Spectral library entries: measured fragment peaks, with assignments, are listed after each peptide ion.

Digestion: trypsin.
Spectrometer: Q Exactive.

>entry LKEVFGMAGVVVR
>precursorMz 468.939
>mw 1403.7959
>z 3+
peak_mz    norm. int. Ion
--------------------------------
158.092    25         y(1)-NH3+
175.119    100        y(1)+
183.112    7
199.180    7
201.123    31
215.139    21
225.098    11
229.118    20
244.129    21
246.124    8
247.107    24
260.196    15
273.118    13
274.187    14         y(2)+
290.146    18
336.035    15
357.213    20         int KEV
373.250    32
399.168    9
450.233    8
451.229    10
453.209    75
466.302    10
472.327    9          y(4)+
486.256    9
513.312    19
529.345    84         y(5)+
536.308    10
563.257    21
564.241    57
581.257    83
581.334    28
582.270    22
599.341    22
600.383    55         y(6)+
603.375    10
666.421    11
683.402    12
694.337    36
712.425    11
Probability correct: 99%

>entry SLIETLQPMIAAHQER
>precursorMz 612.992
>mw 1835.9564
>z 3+
peak_mz    norm. int. Ion
--------------------------------
153.102    3
155.082    4
162.934    3
169.134    2
173.129    34         a(2)+
175.119    12         y(1)+
178.054    5
183.150    3
185.093    3
187.144    5          int TL-CO
199.181    4          int LI-CO
201.107    4          int PM-CO
201.124    16         b(2)+
203.118    11
210.026    5
213.088    3
215.139    12         int TL
227.176    3          int LI
229.099    4          int PM
242.151    3          int LQ
243.133    13         int IE
296.198    4          b(3)-H2O+
302.149    5
326.171    5          int IET-H2O
344.182    3          int IET
389.024    5
408.199    4          int AAHQ
413.224    4          int PMIA
432.217    3          y(3)+
573.335    17
616.077    4
640.318    7          y(5)+
651.722    5
685.384    7
711.354    22         y(6)+
824.437    8          y(7)+
848.473    18
945.511    10
955.477    5          y(8)+
1052.528   100        y(9)+
Probability correct: 99%